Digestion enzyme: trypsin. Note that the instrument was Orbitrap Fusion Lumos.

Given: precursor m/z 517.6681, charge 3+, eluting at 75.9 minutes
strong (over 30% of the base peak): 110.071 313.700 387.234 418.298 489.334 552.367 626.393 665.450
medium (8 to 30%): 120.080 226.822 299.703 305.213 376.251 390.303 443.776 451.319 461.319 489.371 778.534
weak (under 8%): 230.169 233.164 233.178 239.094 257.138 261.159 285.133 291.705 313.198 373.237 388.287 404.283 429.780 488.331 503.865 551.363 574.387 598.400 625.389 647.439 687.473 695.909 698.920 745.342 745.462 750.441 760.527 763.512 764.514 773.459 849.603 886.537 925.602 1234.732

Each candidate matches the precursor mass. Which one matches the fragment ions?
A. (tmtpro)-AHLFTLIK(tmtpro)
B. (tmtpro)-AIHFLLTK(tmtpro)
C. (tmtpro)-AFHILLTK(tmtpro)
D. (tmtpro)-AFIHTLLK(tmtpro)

Chosen: B ((tmtpro)-AIHFLLTK(tmtpro)). b and y ions that find a matching peak: 8 for A, 13 for B, 9 for C and 5 for D.

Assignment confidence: firm
Fragment ions: 110.071 = immonium H, 120.080 = immonium F, 233.164 = internal FL-CO, 257.138 = internal HF-CO, 261.159 = internal FL, 285.133 = internal HF, 305.213 = whole tag, 313.700 = b3^2+, 376.251 = b1, 387.234 = b4^2+, 443.776 = b5^2+, 451.319 = y1, 489.334 = b2, 552.367 = y2, 598.400 = a3, 626.393 = b3, 647.439 = y3-H2O, 665.450 = y3, 745.462 = a4, 760.527 = y4-H2O, 773.459 = b4, 778.534 = y4, 886.537 = b5, 925.602 = y5